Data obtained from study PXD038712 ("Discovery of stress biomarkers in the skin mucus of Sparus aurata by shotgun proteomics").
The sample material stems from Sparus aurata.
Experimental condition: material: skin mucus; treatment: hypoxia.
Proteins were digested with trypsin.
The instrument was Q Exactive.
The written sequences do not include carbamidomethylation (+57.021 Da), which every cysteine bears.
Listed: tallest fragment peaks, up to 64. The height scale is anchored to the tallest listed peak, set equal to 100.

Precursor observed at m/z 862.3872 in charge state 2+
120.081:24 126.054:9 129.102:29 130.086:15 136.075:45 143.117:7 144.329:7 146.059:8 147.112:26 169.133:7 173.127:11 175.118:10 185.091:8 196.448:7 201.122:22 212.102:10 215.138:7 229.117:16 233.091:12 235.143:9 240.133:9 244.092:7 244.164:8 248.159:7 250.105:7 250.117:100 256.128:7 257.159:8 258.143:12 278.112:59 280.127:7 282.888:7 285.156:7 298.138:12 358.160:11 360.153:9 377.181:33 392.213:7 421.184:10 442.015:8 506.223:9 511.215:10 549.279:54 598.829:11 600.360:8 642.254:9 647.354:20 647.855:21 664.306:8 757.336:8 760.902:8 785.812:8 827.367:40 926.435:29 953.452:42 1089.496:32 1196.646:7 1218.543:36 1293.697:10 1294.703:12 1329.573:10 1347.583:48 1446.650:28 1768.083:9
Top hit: NYVEEYVYDMRDK
Reliability: 99%
Alternative assignments: n/a
Error: +2.3 ppm; Explained intensity: 60%; Backbone bonds with an ion: 9 of 12; Observed mass: 1722.760 Da; Order taken from the database: N1-Y2, M10-D12
Fragment ions:
120.081 24 n/a
126.054 9 n/a
129.102 29 y1-H2O
130.086 15 y1-NH3
136.075 45 imm(Y)
143.117 7 n/a
144.329 7 n/a
146.059 8 n/a
147.112 26 y1
169.133 7 n/a
173.127 11 n/a
175.118 10 n/a
185.091 8 n/a
196.448 7 n/a
201.122 22 int. VE-CO
212.102 10 n/a
215.138 7 n/a
229.117 16 int. VE
233.091 12 n/a
235.143 9 n/a
240.133 9 n/a
244.092 7 n/a
244.164 8 n/a
248.159 7 n/a
250.105 7 n/a
250.117 100 a2
256.128 7 n/a
257.159 8 n/a
258.143 12 n/a
278.112 59 b2
280.127 7 n/a
282.888 7 n/a
285.156 7 n/a
298.138 12 n/a
358.160 11 int. VEE
360.153 9 b3-NH3
377.181 33 b3
392.213 7 n/a
421.184 10 n/a
442.015 8 n/a
506.223 9 b4
511.215 10 n/a
549.279 54 y4
598.829 11 n/a
600.360 8 n/a
642.254 9 n/a
647.354 20 n/a
647.855 21 n/a
664.306 8 y5
757.336 8 n/a
760.902 8 n/a
785.812 8 n/a
827.367 40 y6
926.435 29 y7
953.452 42 n/a
1089.496 32 y8
1196.646 7 n/a
1218.543 36 y9
1293.697 10 n/a
1294.703 12 n/a
1329.573 10 y10-H2O
1347.583 48 y10
1446.650 28 y11
1768.083 9 n/a